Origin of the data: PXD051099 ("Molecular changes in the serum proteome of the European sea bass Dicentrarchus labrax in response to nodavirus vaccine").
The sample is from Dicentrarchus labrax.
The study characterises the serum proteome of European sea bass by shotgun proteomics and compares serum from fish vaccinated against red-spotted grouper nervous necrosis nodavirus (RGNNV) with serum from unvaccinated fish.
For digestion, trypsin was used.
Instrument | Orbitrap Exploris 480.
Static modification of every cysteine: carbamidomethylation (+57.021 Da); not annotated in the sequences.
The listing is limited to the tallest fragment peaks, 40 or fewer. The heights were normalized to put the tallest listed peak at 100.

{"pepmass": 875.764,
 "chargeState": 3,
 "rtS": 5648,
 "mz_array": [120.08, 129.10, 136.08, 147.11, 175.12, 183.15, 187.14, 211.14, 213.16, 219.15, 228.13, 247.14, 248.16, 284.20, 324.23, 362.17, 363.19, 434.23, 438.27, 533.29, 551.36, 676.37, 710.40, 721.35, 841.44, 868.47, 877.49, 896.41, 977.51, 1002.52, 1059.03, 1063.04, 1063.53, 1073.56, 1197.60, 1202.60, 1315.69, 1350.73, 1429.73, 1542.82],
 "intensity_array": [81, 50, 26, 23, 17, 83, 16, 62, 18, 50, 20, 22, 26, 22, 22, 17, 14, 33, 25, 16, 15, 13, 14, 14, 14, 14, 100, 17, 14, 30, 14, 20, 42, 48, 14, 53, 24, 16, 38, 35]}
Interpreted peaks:
- 120.08: Imm-F
- 219.15: a2
- 136.08: Imm-Y
- 247.14: b2
- 362.17: b3
- 175.12: y1
- 533.29: y9-NH3++
- 710.40: y6
- 841.44: y7
- 1059.03: y19++
Putative peptide: VFDFNDYQAGSALDKLMGEVHLR
Confidence: fairly high, 90%
Intensity explained: 23%
Bonds covered: 6 of 22
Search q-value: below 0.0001
Measured neutral mass: 2624.270 Da
Residues the ladder does not order: V1-F2, N5-L16, G18-L22